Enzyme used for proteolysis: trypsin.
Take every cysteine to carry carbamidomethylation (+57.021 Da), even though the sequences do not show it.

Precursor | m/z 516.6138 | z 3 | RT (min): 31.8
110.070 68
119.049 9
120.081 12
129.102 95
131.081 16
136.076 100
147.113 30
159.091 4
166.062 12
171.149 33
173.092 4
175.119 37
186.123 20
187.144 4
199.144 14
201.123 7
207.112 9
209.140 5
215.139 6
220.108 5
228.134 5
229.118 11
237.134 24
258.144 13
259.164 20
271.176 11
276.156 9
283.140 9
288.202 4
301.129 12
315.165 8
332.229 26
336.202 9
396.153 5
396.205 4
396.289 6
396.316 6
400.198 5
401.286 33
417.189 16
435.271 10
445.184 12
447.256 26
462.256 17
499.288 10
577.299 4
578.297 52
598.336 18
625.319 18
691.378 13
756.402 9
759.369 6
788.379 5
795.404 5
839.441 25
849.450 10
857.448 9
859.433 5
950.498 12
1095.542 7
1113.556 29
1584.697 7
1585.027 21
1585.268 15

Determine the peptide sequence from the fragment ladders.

Converting the precursor at m/z 516.6138 (3+) to neutral mass gives 1546.820 Da.

Starting from water plus a proton (19.018), the y series reads from the C-terminus:
y1 147.113: +128.095 = K
y3 332.229: +185.116 = maybe G + K; order not shown
y4 447.256: +115.027 = D
y5 578.297: +131.041 = M
y6 691.378: +113.081 = L/I
y8 849.450: +158.072 = maybe A + S, or G + T; order not shown
y9 950.498: +101.048 = T
y10 1113.556: +163.058 = Y
Delta mass, final y ion to intact peptide (MH+): 434.27 = residues not identified by this step

Take a proton (1.007) as the start and read the b series from the N-terminus:
b2 199.144: +198.137 = a mass that would fit V + V
b4 435.271: +236.127 = maybe H + V; order not shown
b5 598.336: +163.065 = Y
b7 756.402: +158.066 = maybe A + S, or G + T; order not shown
b8 857.448: +101.046 = T

The complement of y 849.450 lies 57.02 from b 756.402: G

Partial sequence: [198.137 Da][236.127 Da]YTGTLMD[185.116 Da]K. I and L are not distinguished.

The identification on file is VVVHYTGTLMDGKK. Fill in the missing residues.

The gap of 198.137 is VV, calculated 198.137.
The gap of 236.127 is VH, calculated 236.127.
The gap of 185.116 is GK, calculated 185.116.
Calculated mass 1546.818 Da; observed 1546.820 Da.

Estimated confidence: 0.99
Marked peaks:
ion	m/z
immonium H	110.07
y1-H2O	129.10
immonium Y	136.08
y1	147.11
a2	171.15
int GK	186.12
int TL-CO	187.14
b2	199.14
int VH-CO	209.14
int TL	215.14
int VH	237.13
int HY	301.13
y3	332.23
int VVH	336.20
int VHY	400.20
b4	435.27
y4	447.26
y5	578.30
b5	598.34
y6	691.38
b7	756.40
b8-H2O	839.44
y8	849.45
b8	857.45
y9	950.50
y10-H2O	1095.54
y10	1113.56